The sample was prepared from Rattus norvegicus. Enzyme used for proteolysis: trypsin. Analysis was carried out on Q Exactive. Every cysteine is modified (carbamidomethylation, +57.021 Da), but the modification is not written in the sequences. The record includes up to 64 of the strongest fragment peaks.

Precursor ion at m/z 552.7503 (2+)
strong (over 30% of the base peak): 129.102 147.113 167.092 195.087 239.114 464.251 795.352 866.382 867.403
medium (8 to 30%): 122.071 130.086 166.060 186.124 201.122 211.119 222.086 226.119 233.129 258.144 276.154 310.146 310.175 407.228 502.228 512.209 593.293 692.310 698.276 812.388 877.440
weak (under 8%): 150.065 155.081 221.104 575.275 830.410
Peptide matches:
1. THASDEGPYK: confident, 99%
Formula: C47H69N13O18; Error: -2.1 ppm; Matched intensity: 64%; Backbone bonds with an ion: 8 of 9; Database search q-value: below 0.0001; Source protein: Titin (Ttn, A0A8I5ZUN3); Precursor neutral mass: 1103.486 Da
Fragment assignments:
147.113 y1
310.175 y2
407.228 y3
464.251 y4
593.293 y5
795.352 y7
866.382 y8
502.228 y9 2+
239.114 b2
310.146 b3
512.209 b5
698.276 b7
129.102 y1-H2O
130.086 y1-NH3
575.275 y5-H2O
221.104 b2-H2O
211.119 a2
155.081 GP internal